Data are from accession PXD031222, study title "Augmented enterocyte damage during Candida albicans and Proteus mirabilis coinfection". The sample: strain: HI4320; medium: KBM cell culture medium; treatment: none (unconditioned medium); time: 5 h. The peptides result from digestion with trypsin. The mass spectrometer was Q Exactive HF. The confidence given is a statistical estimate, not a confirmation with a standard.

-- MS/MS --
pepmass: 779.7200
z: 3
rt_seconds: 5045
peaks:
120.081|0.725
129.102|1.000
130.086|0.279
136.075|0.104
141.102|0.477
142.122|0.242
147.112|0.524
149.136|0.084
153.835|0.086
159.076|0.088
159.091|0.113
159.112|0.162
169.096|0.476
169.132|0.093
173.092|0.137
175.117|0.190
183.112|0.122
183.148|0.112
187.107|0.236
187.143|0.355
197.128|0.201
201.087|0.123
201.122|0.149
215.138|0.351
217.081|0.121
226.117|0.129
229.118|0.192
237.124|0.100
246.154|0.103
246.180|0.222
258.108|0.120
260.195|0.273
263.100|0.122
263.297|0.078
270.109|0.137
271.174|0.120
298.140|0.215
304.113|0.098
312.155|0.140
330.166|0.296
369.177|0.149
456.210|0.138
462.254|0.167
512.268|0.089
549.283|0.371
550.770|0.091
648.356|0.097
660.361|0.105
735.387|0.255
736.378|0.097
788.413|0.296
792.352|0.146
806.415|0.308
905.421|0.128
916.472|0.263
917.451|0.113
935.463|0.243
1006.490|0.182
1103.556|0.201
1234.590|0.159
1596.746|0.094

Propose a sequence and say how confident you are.
LTDLNKDTAFDPAEASVSSEVK
Assignment confidence: 0.99

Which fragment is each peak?
147.112	y1
246.180	y2
462.254	y4
549.283	y5
648.356	y6
735.387	y7
806.415	y8
935.463	y9
1006.490	y10
1103.556	y11
215.138	b2
330.166	b3
1234.590	b11
129.102	y1-H2O
130.086	y1-NH3
788.413	y8-H2O
917.451	y9-H2O
197.128	b2-H2O
312.155	b3-H2O
187.143	a2
141.102	int. PA-CO
159.076	int. AS
159.112	int. SV-CO
169.096	int. PA
173.092	int. TA
187.107	int. SV
201.087	int. AE
201.122	int. DL-CO
217.081	int. TD
229.118	int. DL
263.100	int. FD
298.140	int. PAE
304.113	int. SSE
369.177	int. PAEA
456.210	int. PAEAS
120.081	immonium F

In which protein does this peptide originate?
Conjugal transfer protein (pilX10, B1VJ55, Proteus mirabilis), residues 101 to 122.